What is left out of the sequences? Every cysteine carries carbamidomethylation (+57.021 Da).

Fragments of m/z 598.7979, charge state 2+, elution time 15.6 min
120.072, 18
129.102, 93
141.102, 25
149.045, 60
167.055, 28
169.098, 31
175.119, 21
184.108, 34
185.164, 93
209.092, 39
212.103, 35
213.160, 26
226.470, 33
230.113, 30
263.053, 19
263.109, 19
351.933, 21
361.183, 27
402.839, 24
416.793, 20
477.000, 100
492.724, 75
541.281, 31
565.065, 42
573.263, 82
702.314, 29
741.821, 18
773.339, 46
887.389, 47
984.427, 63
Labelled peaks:
  175.119 y1 +R
  361.183 y3 +GE
  573.263 y5 +PD
  702.314 y6 +E
  773.339 y7 +A
  887.389 y8 +N
  984.427 y9 +P
  492.724 y9++
  213.160 b2 +VL
  185.164 a2
  184.108 internal PN-CO
  212.103 internal PN
Sequence: VLPNAEPDGER (0.99)
Modifications: none
Formula: C50H81N15O19
Intensity explained: 47%
Bonds covered: 7 of 10
Stretches of unproven order: V1-L2, P7-D8, G9-E10

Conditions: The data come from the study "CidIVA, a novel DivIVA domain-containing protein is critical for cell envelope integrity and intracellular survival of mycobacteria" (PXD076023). Sample details: organism: Mycobacterium smegmatis; material: cell lysate immunoprecipitate; treatment: anti-FLAG pull-down; time: 12 h growth. The digesting enzyme was trypsin. Fragment spectra were generated by HCD and measured on orbitrap.